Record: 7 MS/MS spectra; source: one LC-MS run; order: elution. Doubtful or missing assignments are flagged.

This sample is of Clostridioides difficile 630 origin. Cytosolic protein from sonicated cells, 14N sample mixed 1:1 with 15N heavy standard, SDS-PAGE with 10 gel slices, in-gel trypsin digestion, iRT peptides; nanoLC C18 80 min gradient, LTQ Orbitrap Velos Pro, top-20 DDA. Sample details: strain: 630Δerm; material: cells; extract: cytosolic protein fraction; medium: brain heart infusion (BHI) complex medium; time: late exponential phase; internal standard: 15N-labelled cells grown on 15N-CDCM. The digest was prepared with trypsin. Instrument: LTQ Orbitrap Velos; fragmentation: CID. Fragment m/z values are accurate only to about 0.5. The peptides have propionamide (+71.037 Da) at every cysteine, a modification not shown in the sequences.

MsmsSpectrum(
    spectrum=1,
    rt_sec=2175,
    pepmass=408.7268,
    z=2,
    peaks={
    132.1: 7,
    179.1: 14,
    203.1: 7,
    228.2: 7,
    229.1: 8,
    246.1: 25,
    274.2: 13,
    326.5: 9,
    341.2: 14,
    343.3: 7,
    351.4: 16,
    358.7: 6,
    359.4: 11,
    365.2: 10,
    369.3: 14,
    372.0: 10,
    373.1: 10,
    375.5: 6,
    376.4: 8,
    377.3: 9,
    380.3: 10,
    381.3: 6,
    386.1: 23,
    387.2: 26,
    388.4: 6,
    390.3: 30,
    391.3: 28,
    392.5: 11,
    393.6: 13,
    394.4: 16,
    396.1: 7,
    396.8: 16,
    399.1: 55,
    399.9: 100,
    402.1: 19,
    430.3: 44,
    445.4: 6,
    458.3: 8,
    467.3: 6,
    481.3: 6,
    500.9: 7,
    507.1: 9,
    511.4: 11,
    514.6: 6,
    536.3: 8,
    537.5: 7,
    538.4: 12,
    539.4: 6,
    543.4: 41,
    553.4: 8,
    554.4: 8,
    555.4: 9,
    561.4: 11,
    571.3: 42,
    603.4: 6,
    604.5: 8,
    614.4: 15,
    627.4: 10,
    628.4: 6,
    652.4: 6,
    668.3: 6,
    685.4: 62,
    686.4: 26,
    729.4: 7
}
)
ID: KEEALNL
Assignment confidence: 50%
Identified fragments: {"precursor-H2O++": 399.9, "b6": 685.4, "y4": 430.3, "b5": 571.3, "b3": 387.2, "b6 M+1": 686.4, "y2": 246.1, "y3-H2O": 341.2, "b3-H2O": 369.3, "y3": 359.4, "b5-NH3": 554.4, "y2-NH3": 229.1, "b4": 458.3, "b5-H2O": 553.4, "y2-H2O": 228.2, "y1": 132.1, "b6-NH3": 668.3, "b3 M+1": 388.4}

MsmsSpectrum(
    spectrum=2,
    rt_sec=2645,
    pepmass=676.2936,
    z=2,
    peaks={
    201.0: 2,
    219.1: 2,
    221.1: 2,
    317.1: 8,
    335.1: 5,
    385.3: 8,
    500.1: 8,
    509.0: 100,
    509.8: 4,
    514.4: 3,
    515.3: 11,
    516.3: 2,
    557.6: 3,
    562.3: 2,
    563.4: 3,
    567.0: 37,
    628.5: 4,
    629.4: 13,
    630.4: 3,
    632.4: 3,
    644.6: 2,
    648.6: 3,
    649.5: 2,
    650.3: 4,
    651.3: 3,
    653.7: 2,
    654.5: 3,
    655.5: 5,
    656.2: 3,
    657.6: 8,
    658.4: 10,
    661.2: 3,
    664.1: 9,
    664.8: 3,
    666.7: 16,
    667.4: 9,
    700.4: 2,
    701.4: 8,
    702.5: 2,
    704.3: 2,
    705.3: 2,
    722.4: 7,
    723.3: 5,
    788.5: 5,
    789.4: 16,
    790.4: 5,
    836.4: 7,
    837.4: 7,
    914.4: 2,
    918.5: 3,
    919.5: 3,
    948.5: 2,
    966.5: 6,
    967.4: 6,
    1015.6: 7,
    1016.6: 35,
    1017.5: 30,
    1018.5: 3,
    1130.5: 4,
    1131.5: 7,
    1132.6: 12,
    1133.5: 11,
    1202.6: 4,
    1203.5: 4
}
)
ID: unknown

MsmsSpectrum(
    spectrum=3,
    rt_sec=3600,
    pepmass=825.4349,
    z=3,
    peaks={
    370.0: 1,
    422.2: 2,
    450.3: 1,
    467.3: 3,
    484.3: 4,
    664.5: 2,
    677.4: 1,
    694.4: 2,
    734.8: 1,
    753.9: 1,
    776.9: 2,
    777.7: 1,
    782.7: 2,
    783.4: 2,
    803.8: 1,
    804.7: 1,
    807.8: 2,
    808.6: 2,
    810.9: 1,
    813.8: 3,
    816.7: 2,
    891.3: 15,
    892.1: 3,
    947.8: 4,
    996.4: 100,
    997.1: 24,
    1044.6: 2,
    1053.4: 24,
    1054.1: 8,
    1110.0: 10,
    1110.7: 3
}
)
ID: no reliable match

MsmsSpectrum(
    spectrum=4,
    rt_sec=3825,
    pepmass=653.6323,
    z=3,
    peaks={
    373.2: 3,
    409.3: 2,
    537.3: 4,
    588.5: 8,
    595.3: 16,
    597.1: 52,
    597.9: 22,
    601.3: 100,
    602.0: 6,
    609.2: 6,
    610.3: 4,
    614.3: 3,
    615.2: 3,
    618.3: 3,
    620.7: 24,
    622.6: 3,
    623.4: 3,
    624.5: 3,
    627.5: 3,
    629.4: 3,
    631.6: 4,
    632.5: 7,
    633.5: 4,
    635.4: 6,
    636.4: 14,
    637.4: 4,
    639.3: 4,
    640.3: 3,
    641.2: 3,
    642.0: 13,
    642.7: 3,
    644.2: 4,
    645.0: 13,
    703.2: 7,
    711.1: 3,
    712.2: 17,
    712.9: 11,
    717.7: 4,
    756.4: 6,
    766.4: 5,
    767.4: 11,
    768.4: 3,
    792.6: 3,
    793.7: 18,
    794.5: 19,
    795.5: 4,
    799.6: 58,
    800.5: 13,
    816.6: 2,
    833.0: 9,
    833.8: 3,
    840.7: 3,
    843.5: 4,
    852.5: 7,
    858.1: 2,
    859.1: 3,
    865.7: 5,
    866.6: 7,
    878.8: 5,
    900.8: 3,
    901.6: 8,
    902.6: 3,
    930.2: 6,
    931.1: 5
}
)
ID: none found

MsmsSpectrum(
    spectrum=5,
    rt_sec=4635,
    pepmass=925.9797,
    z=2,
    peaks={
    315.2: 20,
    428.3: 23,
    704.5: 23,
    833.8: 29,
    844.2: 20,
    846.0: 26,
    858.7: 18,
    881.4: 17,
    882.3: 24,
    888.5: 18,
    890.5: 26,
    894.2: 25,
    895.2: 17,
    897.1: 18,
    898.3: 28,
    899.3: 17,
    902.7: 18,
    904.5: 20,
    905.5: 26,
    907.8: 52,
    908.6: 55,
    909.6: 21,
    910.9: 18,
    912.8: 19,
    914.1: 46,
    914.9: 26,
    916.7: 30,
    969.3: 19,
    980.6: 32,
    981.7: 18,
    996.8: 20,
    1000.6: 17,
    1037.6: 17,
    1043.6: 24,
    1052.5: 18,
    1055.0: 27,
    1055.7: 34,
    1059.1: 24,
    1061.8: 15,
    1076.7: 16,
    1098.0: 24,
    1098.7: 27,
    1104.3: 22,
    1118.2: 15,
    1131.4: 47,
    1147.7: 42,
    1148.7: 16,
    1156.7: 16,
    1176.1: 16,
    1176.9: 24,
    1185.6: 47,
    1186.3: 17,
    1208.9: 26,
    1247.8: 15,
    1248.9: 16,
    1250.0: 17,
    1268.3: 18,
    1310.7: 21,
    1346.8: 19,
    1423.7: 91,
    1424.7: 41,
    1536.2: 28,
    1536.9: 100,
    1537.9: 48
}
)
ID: DFEIVDEDLAYIIPAK
Assignment confidence: 50%
Identified fragments: {"b13": 1536.9, "b12": 1423.7, "b13 M+1": 1537.9, "b10": 1147.7, "b12 M+1": 1424.7, "precursor-H2O++": 916.7, "y4": 428.3, "y6": 704.5, "b11": 1310.7, "y3": 315.2, "y12": 1346.8, "y8": 888.5, "b9": 1076.7, "b10 M+1": 1148.7, "y11": 1247.8}

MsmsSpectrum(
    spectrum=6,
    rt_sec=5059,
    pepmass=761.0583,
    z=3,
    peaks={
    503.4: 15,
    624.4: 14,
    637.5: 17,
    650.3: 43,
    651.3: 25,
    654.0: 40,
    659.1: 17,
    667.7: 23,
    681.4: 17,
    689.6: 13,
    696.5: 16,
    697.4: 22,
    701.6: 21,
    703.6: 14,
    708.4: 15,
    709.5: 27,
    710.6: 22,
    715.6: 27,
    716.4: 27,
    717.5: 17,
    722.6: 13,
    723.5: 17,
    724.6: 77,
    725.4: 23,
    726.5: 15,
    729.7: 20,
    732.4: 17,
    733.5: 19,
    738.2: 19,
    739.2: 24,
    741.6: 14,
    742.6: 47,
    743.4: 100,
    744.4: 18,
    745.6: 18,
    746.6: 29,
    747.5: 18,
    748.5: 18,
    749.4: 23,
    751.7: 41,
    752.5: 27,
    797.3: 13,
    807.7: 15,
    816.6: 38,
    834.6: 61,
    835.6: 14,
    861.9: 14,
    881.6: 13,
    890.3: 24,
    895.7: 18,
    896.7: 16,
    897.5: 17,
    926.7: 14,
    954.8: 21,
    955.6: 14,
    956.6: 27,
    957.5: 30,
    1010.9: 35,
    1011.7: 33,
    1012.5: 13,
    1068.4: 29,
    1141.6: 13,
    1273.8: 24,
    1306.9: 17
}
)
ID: FNNLMKDVEENLAIFELNK
Assignment confidence: 30%
Identified fragments: {"b12++": 724.6, "y7": 834.6, "y5": 650.3, "b14++": 816.6, "y17++ or b17++": 1010.9, "b15++": 890.3, "b11++": 667.7, "b16++": 954.8, "b6": 748.5, "y4": 503.4, "y7 M+1": 835.6}

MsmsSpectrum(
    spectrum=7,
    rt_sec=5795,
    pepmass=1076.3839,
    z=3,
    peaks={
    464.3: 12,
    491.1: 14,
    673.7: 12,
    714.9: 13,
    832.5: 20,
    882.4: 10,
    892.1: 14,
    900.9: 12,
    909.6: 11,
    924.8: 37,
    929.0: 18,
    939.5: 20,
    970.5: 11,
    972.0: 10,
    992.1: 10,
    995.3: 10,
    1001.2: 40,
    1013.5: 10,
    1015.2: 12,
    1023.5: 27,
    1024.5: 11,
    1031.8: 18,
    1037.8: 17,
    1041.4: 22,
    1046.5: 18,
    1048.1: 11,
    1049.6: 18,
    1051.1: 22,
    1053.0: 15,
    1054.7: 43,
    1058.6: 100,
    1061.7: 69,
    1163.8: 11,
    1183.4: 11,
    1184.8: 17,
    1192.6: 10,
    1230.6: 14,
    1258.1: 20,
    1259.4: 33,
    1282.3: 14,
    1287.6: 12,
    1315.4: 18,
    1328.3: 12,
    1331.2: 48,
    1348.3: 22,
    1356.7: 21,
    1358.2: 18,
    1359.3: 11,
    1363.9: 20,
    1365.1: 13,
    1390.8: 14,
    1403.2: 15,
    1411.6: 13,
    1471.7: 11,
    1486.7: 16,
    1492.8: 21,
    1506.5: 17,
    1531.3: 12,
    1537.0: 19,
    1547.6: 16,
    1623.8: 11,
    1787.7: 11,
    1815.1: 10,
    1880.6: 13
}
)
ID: none found